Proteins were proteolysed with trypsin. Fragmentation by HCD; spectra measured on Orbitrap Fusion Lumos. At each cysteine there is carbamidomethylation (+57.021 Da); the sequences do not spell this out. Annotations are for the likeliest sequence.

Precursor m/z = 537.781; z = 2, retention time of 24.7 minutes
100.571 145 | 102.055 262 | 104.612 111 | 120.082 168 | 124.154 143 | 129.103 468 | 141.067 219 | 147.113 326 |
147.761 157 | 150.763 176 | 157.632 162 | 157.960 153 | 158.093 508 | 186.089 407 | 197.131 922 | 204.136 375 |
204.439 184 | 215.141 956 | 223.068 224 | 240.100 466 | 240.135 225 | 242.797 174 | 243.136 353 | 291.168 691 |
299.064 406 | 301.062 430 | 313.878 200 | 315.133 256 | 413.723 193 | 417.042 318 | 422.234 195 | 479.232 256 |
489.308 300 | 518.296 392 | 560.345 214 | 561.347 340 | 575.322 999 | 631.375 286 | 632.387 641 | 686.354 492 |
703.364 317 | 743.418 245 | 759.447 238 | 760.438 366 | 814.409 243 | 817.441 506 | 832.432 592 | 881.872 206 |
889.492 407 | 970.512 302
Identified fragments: 147.113 -> y1, 204.136 -> y2, 291.168 -> y3, 518.296 -> y5, 575.322 -> y6, 832.432 -> y8, 243.136 -> b2, 129.103 -> y1-H2O, 686.354 -> y7-NH3, 814.409 -> y8-H2O, 102.055 -> a1, 215.141 -> a2, 315.133 -> int(EQG)
Suggested sequence: ELEQGNISGK [0.99]
PTMs: none; Intensity explained: 37%; Backbone bonds with an ion: 6 of 9; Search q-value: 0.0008; Stretches of unproven order: E1-L2, E3-Q4, N6-I7